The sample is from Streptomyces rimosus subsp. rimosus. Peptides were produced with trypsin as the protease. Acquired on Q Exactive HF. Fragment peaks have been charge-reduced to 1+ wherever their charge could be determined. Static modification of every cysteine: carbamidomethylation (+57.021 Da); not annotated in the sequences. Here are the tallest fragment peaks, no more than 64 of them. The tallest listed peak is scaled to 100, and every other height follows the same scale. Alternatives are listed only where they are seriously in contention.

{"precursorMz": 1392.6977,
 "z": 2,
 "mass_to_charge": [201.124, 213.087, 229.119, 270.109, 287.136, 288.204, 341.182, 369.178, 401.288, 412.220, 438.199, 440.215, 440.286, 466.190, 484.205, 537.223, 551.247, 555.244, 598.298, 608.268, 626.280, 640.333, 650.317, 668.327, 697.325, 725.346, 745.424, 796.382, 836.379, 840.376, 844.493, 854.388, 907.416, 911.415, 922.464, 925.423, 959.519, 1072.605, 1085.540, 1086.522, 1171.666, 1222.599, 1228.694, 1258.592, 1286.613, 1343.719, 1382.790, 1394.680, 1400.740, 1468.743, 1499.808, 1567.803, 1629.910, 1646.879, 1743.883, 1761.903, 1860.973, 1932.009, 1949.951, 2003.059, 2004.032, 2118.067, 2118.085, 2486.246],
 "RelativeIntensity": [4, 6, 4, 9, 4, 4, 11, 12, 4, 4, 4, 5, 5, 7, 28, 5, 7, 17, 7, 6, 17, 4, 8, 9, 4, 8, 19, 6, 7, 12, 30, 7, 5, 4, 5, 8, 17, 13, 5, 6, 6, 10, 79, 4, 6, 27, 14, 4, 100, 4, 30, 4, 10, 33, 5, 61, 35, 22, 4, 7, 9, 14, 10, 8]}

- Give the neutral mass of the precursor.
  (m/z − 1.00728) × 2 = 2783.381 Da.

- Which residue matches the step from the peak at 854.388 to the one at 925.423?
  Subtraction gives 71.035, which matches the residue mass of alanine (A) (71.037).

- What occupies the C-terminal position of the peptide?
  Arginine, written R.

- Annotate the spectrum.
  - 288.204: y2 +LR
- 401.288: y3 +L
- 745.424: y6 +SQE
- 844.493: y7 +V
- 959.519: y8 +D
- 1072.605: y9 +I
- 1171.666: y10 +V
- 1228.694: y11 +G
- 229.119: b2 +EV
- 668.327: b7
- 854.388: b9 +DA
- 925.423: b10 +A
- 1743.883: y16-NH3
- 551.247: b6-H2O
- 650.317: b7-H2O
- 836.379: b9-H2O
- 907.416: b10-H2O
- 201.124: a2
- 640.333: a7
- 270.109: internal PDG
- 369.178: internal PDGV
- 484.205: internal PDGVD
- 555.244: internal PDGVDA

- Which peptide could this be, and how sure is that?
  #1 EVAPDGVDAAVDFVGNGVIDVSQELLR, 99%

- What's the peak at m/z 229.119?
  You are looking at b2 at m/z 229.119, which corresponds to the first 2 residues (EV), charge 1+.

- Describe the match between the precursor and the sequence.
  The calculated m/z equals 1392.7062; accordingly, the error equals -6.1 ppm.